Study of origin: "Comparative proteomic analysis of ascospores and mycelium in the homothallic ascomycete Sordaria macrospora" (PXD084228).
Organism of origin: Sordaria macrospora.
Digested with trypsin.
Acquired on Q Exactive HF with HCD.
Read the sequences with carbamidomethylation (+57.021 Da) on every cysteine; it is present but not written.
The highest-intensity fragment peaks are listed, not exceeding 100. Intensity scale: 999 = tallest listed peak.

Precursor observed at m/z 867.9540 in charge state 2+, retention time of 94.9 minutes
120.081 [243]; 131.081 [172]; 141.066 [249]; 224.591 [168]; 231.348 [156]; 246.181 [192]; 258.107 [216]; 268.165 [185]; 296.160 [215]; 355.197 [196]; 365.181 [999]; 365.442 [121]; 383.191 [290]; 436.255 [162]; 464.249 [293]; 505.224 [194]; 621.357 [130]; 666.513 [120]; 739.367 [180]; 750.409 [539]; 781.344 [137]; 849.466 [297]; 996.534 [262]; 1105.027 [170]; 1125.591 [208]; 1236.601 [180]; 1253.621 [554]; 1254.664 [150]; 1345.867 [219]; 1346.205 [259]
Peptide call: (pyro)-QLASVQEFVEEFVVK [firm]
Mods: cyclisation to pyroglutamate on the N-terminus
Elemental formula: C81H123N17O25
Mass error: +3.4 ppm
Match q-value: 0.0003
Source protein: Protein farnesyltransferase/geranylgeranyltransferase type-1 subunit alpha (SMACR_03092, A0A8S8ZDD7)
Protein positions: 473-487
Protein's organism: Sordaria macrospora
Measured neutral mass: 1733.893 Da
Ion assignments: 365.181: b4-H2O | 1253.621: y10 | 750.409: y6 | 849.466: y7 | 464.249: b5-H2O | 383.191: b4 | 996.534: y8 | 120.081: imm. F | 258.107: internal QE | 296.160: b3 | 1125.591: y9 | 355.197: a4 | 505.224: internal EFVE | 246.181: y2 | 268.165: a3 | 739.367: b7 | 1236.601: y10-NH3 | 621.357: y5